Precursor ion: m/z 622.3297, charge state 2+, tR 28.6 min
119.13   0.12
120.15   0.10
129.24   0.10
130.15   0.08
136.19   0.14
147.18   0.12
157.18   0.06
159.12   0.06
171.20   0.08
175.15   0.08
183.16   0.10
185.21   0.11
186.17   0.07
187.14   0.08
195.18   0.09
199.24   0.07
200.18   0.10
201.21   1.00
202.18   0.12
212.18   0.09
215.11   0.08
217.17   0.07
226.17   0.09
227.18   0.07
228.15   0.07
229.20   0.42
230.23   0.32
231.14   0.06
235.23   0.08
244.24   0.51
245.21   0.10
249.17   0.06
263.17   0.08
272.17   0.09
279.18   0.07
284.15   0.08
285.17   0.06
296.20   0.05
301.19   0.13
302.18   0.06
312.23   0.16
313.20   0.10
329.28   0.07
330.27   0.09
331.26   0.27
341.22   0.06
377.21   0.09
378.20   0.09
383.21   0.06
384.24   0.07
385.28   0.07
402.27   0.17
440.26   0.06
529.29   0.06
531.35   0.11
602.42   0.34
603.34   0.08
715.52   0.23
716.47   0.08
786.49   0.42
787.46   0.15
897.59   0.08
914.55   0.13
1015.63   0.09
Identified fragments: y(1) at 147.18, y(2) at 244.24, y(3) at 331.26, y(4) at 402.27, y(5) at 531.35, y(6) at 602.42, y(7) at 715.52, y(8) at 786.49, y(9) at 914.55, y(10) at 1015.63, b(2) at 229.20, b(3) at 330.27, b(5) at 529.29, y(1)-H2O at 129.24, y(2)-H2O at 226.17, y(4)-H2O at 384.24, y(4)-NH3 at 385.28, b(2)-NH3 at 212.18, b(3)-H2O at 312.23, b(4)-H2O at 440.26, a(2) at 201.21, y(6) 13C at 603.34, y(7) 13C at 716.47, y(8) 13C at 787.46
Leading candidate: DLTQAIAEASPK - 99%
Formula: C53H90N14O20
Share of listed intensity explained: 58%
Bond coverage: 10 of 11
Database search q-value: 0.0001
Protein: Malate dehydrogenase (408950, A0A7M7R6T1)
Location: 126-137
Observed mass: 1242.645 Da

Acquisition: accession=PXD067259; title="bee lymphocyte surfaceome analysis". The sample derives from Apis mellifera. Sample conditions: material: hemocytes; extract: cell-surface tryptic shaving peptides. The proteins were cleaved with trypsin. Fragment spectra were generated by HCD and measured on Orbitrap Exploris 240. Fragment tolerance: 0.5 m/z.